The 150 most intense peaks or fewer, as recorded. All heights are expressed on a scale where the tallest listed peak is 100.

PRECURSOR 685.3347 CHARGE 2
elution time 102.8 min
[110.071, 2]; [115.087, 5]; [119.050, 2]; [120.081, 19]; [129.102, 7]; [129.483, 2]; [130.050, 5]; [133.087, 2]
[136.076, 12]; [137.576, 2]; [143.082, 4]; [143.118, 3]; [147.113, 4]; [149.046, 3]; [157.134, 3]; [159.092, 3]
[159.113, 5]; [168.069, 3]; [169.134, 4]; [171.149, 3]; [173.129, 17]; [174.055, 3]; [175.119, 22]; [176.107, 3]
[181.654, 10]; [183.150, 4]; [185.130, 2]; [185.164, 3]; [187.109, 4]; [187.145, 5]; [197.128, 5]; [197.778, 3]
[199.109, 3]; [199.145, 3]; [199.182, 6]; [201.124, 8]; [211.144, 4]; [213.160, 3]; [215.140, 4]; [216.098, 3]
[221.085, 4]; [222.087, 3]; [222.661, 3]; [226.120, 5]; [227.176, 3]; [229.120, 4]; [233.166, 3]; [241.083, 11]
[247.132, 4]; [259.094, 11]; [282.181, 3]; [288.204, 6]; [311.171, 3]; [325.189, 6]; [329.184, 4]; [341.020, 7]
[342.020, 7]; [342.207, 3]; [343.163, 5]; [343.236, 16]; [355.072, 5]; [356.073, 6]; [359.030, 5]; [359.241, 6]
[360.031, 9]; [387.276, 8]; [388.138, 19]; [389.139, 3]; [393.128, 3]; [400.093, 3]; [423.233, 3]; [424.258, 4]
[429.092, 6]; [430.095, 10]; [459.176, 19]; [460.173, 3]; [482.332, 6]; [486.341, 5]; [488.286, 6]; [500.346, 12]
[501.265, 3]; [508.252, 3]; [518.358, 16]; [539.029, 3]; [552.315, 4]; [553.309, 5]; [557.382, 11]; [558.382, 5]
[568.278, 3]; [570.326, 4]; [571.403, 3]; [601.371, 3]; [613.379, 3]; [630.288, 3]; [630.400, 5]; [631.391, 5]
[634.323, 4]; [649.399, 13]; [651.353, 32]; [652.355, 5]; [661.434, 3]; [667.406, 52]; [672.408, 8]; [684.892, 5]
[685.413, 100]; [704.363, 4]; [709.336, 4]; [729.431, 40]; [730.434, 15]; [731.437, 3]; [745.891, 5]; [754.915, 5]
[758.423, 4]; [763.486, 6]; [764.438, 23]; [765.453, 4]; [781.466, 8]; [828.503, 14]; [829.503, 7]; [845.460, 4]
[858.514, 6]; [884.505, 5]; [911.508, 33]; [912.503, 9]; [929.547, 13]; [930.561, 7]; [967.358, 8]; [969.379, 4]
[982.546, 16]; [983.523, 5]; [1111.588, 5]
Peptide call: (+42.01)-SEEAFIYEAIR (0.99)
Modifications: acetylation on the N-terminus
Chemical formula: C62H92N14O21
Share of listed intensity explained: 25%
Bond coverage: 10 of 10
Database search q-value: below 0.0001
Taxon: Mycobacterium tuberculosis
Neutral mass: 1368.655 Da
Order not fixed by the main ion series: none
Fragment ions:
| m/z | ion |
|---|---|
| 175.119 | y1 |
| 288.204 | y2 |
| 359.241 | y3 |
| 488.286 | y4 |
| 651.353 | y5 |
| 764.438 | y6 |
| 911.508 | y7 |
| 982.546 | y8 |
| 1111.588 | y9 |
| 130.050 | b1 |
| 259.094 | b2 |
| 388.138 | b3 |
| 459.176 | b4 |
| 634.323 | y5-NH3 |
| 241.083 | b2-H2O |
| 120.081 | imm(F) |
| 136.076 | imm(Y) |
| 389.139 | b3+i |
| 652.355 | y5+i |

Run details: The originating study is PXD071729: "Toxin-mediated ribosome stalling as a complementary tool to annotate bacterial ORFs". This sample is of Mycobacterium tuberculosis H37Rv origin. Proteins were subjected to digestion with trypsin. Acquisition was done on Orbitrap Eclipse.